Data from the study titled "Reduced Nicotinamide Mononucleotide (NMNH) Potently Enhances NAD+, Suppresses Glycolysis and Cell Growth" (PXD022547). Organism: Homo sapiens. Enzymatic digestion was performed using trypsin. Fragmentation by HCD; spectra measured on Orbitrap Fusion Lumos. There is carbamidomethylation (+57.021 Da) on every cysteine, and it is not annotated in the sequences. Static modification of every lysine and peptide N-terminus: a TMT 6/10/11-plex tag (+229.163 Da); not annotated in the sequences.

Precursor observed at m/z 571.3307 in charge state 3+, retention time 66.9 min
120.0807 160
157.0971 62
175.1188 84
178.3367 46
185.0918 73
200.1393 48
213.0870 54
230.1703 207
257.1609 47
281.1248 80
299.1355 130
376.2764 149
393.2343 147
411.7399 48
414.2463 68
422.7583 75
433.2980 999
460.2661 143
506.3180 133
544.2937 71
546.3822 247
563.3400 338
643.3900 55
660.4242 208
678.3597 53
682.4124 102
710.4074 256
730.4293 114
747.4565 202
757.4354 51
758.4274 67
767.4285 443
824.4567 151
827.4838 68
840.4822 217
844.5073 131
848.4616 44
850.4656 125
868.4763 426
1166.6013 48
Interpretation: YLGFGTPSNLGK
Match probability: 0.99
PTMs: only the fixed ones | Chemical formula: C74[13C]8H128N16[15N]2O21 | Calculated mass: 1710.9711 Da | Error: -0.5 ppm | Share of listed intensity explained: 84% | Cleavages seen: 11 of 11 | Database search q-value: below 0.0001 | From protein: ATP-dependent clpX-like chaperone, mitochondrial (CLPX, O76031) | Location: 438-449
Identified fragments:
120.0807 Imm-F
157.0971 int(PS-CO)
185.0918 int(PS)
230.1703 whole tag
281.1248 int(PSN-H2O)
299.1355 int(PSN)
376.2764 y1+
393.2343 b1+
414.2463 y6-NH3++
422.7583 y6++
433.2980 y2+
506.3180 b2+
546.3822 y3+
563.3400 b3+
660.4242 y4+
682.4124 a4+
710.4074 b4+
730.4293 y5-NH3+
747.4565 y5+
767.4285 b5+
827.4838 y6-NH3+
840.4822 a6+
844.5073 y6+
850.4656 b6-H2O+
868.4763 b6+
1166.6013 b9+